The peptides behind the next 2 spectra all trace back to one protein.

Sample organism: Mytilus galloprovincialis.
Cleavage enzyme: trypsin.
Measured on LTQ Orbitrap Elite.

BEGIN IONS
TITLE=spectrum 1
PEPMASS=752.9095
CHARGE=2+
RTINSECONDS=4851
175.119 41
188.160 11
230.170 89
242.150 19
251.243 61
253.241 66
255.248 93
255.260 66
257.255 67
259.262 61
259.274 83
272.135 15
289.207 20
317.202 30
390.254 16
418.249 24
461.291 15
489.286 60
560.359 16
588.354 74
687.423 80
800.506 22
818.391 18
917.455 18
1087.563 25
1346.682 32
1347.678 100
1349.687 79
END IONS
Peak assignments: y1 +R (175.119) | y7 (818.391) | y8 +V (917.455) | y10 +AV (1087.563) | b1 +(tmt)-S (317.202) | b2 +T (418.249) | b3 +A (489.286) | b4 +V (588.354) | b5 +V (687.423) | b6 +L (800.506) | y2-NH3 (272.135) | a1 (289.207) | a2 (390.254) | a3 (461.291) | a4 (560.359) | tag ion (230.170)
Ranking:
1) (tmt)-STAVVLQC(cam)AGNR 99%

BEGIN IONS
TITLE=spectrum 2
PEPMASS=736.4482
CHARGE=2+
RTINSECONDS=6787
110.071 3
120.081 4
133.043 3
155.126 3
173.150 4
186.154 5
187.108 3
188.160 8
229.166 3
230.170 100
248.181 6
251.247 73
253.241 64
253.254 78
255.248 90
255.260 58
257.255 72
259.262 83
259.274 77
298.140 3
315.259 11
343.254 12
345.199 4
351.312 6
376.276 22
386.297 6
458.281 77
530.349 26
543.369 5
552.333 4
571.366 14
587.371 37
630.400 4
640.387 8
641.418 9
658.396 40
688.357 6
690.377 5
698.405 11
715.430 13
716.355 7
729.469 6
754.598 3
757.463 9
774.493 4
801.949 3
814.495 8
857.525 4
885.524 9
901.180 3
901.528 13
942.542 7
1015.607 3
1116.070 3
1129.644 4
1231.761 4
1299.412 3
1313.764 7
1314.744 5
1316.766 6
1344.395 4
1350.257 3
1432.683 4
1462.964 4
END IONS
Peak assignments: y1 +K(tmt) (376.276) | y3 +PG (530.349) | y4 +G (587.371) | y5 +Q (715.430) | y6 +V (814.495) | y7 +S (901.528) | y9 +DI (1129.644) | b1 +(tmt)-L (343.254) | b2 +D (458.281) | b3 +I (571.366) | b4 +S (658.396) | b5 +V (757.463) | b6 +Q (885.524) | b7 +G (942.542) | y5-NH3 (698.405) | b4-H2O (640.387) | a1 (315.259) | a3 (543.369) | a4 (630.400) | a5 (729.469) | a6 (857.525) | tag ion (230.170)
Ranking:
1) (tmt)-LDISVQGPGK(tmt) 99%

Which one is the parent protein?
Sulfite oxidase (MGAL_10B073929, A0A8B6CNQ4).

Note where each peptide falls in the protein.
LDISVQGPGK (269-278), STAVVLQCAGNR (295-306).

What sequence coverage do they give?
Covered residues: 22/588 (4%).